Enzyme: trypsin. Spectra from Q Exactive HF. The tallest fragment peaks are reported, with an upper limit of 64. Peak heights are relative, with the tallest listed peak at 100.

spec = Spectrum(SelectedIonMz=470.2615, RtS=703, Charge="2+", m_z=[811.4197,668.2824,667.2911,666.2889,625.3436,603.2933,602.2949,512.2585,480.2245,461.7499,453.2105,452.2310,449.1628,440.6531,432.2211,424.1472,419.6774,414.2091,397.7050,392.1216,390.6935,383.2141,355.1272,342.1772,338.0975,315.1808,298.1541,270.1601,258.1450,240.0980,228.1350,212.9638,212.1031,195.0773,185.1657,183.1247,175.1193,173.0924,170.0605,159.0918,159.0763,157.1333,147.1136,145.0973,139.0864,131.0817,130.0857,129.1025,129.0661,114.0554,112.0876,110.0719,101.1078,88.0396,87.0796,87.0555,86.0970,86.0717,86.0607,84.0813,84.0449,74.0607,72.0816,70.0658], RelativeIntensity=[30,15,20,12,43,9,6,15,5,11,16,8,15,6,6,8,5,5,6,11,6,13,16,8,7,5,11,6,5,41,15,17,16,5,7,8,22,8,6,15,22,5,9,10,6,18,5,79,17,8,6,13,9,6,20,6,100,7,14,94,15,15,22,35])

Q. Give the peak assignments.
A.
mz,ion
175.1193,y1 +R
383.2141,y3 +HA
512.2585,y4 +E
625.3436,y5 +L
811.4197,y6 +W
315.1808,b2 +KW
397.7050,y6-NH3++
298.1541,b2-NH3
101.1078,a1
461.7499,p-NH3++
84.0449,immonium E-H2O
84.0813,immonium K-NH3
86.0970,immonium L/I
110.0719,immonium H
112.0876,immonium R-NH3
159.0918,immonium W

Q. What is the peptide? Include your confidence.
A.
* KWLEHAR - confident

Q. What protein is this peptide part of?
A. Delta-1-pyrroline-5-carboxylate dehydrogenase, mitochondrial (ALDH4A1, A7YWE4), residues 402 to 408.

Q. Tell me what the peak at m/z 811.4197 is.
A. At m/z 811.4197: y6, corresponding to the last 6 residues (WLEHAR), charge 1+.